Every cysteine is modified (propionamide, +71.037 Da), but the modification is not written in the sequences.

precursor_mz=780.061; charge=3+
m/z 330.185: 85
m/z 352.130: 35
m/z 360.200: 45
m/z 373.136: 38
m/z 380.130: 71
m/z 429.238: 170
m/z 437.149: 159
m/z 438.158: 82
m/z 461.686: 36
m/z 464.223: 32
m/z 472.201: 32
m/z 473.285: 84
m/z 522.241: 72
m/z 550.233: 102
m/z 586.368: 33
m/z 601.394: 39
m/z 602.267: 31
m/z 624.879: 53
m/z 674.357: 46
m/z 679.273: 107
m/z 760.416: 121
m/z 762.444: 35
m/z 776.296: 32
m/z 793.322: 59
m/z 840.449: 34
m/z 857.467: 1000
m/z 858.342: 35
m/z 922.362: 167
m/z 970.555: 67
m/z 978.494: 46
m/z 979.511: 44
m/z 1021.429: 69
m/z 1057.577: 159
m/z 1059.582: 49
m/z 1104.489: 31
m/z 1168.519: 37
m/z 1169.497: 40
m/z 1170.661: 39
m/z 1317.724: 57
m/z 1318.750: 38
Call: [+27.9949]-GMYGIENEVFLSLPCILNAR
Probability: 85%
Monoisotopic mass: 2337.1497 Da; Explained intensity: 78%; Backbone bonds with an ion: 15 of 19; From protein: L-lactate dehydrogenase B chain (LDHB, P07195); Taxon: Homo sapiens; Measured neutral mass: 2337.161 Da; Order not shown by the fragments: G1-Y3, N18-R20
Peaks accounted for: 857.467: y7, 429.238: y7²⁺, 922.362: b8, 437.149: b4, 1057.577: y9, 760.416: y6, 679.273: b6, 550.233: b5, 473.285: y4, 522.241: a5, 380.130: b3, 1021.429: b9, 970.555: y8, 793.322: b7, 1317.724: y11, 360.200: y3, 1170.661: y10, 373.136: ENE internal, 352.130: a3, 840.449: y7-NH3, 586.368: y5, 776.296: b7-NH3, 472.201: ENEV internal

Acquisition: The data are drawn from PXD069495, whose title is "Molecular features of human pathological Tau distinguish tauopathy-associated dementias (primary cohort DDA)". organism=Homo sapiens. Sample details: material: cerebral cortex; clinical group: chronic traumatic encephalopathy; extract: sarkosyl-insoluble fraction. The proteins underwent trypsin digestion. Note that the instrument was timsTOF Pro.